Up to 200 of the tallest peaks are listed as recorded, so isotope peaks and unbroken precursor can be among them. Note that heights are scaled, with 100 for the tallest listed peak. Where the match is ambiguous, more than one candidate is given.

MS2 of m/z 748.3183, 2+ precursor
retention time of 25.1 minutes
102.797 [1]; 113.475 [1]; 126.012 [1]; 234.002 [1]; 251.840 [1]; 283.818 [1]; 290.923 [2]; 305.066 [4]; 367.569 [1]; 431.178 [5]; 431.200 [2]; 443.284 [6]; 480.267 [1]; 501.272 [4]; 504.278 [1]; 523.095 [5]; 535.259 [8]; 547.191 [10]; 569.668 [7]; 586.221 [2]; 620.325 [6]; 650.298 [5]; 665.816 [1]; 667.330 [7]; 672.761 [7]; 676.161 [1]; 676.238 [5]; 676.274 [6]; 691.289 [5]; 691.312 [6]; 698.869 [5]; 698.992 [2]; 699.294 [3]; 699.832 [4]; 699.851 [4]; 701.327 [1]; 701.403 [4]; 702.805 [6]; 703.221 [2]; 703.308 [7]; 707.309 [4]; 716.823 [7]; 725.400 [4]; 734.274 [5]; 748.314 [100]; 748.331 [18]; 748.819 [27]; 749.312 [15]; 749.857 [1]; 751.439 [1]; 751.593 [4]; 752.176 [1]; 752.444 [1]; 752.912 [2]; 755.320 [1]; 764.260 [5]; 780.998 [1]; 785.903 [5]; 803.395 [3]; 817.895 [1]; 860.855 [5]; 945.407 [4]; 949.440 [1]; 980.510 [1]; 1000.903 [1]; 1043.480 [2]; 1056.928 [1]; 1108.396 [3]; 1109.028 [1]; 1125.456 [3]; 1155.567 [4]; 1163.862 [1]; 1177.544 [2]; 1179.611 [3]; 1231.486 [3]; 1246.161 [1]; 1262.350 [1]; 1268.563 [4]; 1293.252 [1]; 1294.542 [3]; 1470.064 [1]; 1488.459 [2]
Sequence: HS[Phospho]LEEGLDM[Oxidation]VNR
Reliability: confident, 99%
Other possibilities: none found
Labelled peaks: p^2 (748.314), p^2 M+1 (748.819), b4 (547.191), y4 (535.259), y5 (650.298), b5 (676.238), b2 (305.066), b9 (1108.396), y8 (949.440)

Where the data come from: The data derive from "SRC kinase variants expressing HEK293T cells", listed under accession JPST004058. Sample source (organism): Homo sapiens. Experimental condition: strain: HEK293T; material: cell lysate; extract: TiO2 phosphopeptide enrichment. The peptides result from digestion with trypsin.